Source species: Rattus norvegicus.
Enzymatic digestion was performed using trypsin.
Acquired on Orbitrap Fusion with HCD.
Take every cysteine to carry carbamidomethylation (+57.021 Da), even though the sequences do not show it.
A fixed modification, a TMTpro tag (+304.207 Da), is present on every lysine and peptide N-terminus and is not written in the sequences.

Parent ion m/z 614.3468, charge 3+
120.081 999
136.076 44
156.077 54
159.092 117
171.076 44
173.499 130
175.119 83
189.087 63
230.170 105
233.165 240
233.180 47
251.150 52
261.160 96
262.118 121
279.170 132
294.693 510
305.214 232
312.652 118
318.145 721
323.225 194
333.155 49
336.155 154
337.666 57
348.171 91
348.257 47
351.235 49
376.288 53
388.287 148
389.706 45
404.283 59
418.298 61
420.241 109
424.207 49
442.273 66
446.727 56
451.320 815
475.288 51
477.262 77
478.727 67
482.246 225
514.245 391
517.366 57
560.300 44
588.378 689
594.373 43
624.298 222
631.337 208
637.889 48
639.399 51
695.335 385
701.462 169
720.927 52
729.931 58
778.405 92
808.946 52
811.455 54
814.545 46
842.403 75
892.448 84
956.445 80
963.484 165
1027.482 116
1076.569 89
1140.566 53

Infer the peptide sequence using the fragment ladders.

Neutral mass 1840.019 Da (precursor m/z 614.3468, 3+).

For the y series, read from the C-terminus and start from water plus a proton (19.018):
y1 451.320: +432.302 = K(+304.21)
y2 588.378: +137.058 = H
y3 701.462: +113.084 = L/I
y4 814.545: +113.083 = L/I
Whole peptide (MH+) minus the last y ion: 1026.48 = an unresolved gap

Reading from the N-terminal end, the b series starts at a proton (1.007):
b1 420.241: +419.234 = D with the terminal +304.21
b2 477.262: +57.021 = G
b3 624.298: +147.036 = M(+15.99)
b4 695.335: +71.037 = A
b5 842.403: +147.068 = F
b6 956.445: +114.042 = N
b7 1027.482: +71.037 = A
b8 1140.566: +113.084 = L/I
From the final b ion to the full peptide (MH+, water subtracted): 682.45 = an unresolved gap

This spectrum was matched to DGM(ox)AFNALIHK, which has a computed mass of 1840.016 Da. The mass differences alone cannot distinguish L from I.

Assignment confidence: 0.99
Fragment matches: 451.320 y1, 588.378 y2, 294.693 y2^2, 701.462 y3, 351.235 y3^2, 814.545 y4, 420.241 b1, 477.262 b2, 624.298 b3, 695.335 b4, 842.403 b5, 956.445 b6, 1027.482 b7, 1140.566 b8, 560.300 b3-CH4SO, 631.337 b4-CH4SO, 778.405 b5-CH4SO, 892.448 b6-CH4SO, 963.484 b7-CH4SO, 1076.569 b8-CH4SO, 251.150 int IH, 262.118 int FN, 333.155 int AFN, 120.081 imm F, 305.214 cleaved tag